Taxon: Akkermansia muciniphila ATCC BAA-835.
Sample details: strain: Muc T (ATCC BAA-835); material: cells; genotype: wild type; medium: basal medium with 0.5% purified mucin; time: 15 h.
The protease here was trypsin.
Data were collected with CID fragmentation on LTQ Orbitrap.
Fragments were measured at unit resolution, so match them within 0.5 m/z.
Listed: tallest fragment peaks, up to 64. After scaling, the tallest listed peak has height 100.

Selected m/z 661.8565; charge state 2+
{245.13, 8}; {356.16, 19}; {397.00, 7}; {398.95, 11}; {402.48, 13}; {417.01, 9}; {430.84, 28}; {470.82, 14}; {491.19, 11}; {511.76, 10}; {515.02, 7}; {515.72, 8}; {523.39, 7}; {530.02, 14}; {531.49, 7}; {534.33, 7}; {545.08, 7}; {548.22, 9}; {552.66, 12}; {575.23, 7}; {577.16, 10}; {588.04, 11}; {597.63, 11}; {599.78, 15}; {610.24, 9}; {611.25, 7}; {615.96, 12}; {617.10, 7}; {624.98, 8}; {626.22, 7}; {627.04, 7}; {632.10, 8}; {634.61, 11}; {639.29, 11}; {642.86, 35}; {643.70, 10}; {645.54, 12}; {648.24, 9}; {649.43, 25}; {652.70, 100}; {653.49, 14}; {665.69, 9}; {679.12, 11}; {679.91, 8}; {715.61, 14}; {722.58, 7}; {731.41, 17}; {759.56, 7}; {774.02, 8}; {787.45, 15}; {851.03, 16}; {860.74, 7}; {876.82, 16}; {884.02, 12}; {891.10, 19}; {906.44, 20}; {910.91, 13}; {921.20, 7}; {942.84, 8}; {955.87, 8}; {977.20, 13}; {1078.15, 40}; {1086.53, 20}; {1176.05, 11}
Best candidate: LMTAEDFLAALK, probable
Precursor mass error: +2.5 ppm | Protein's organism: Akkermansia muciniphila | Stretches of unproven order: L1-M2, E5-F7, A9-K12
What each peak is: 652.70 -> precursor-H2O++; 1078.15 -> y10; 906.44 -> y8; 977.20 -> y9; 398.95 -> b4-H2O; 417.01 -> b4; 245.13 -> b2; 515.02 -> y5; 921.20 -> b8